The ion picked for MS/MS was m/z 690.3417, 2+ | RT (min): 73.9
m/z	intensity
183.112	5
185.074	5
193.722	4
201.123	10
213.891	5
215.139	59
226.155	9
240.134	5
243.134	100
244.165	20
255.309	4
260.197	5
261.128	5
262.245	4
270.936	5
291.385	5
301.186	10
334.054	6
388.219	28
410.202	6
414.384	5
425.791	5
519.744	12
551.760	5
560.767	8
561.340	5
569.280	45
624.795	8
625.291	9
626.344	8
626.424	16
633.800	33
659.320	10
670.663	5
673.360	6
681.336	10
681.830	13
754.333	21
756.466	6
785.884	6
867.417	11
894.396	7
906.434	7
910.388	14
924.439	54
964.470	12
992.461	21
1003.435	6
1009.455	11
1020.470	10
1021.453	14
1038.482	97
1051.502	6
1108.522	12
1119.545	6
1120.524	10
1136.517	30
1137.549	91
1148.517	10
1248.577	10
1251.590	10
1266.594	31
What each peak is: b2 = 243.134; y10 = 1038.482; y11 = 1137.549; a2 = 215.139; y9 = 924.439; y11^2+ = 569.280; y12^2+ = 633.800; y12 = 1266.594; b11 = 1136.517; y4 = 388.219; y7 = 754.333; b9 = 992.461; y2 = 244.165; y10-NH3 = 1021.453; precursor-NH3^2+ = 681.830; a9 = 964.470; a11 = 1108.522; y10^2+ = 519.744; y8 = 867.417; precursor-H2O^2+ = 681.336; y3 = 301.186; y10-H2O = 1020.470; y11-NH3 = 1120.524; y12-H2O = 1248.577; y12-NH3^2+ = 625.291; y2-H2O = 226.155; y12-H2O^2+ = 624.795; y11-NH3^2+ = 560.767; b6 = 626.344; y9-H2O = 906.434; y11-H2O = 1119.545
Call: IEVNGLNTESGPK + a sodium ion in place of a proton (+21.982 Da) (site open) - 90%
Protein: Bacteriochlorophyll a protein (fmoA, Q46393) | Residues: 203-215 | Precursor neutral mass: 1378.669 Da

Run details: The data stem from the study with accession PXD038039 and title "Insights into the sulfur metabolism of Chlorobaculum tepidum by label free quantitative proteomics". This sample is of Chlorobaculum tepidum TLS origin. Sample conditions: material: whole cell lysate; time: 40 hours post incubation. Proteins were cut into peptides with trypsin. Peptides were fragmented with HCD.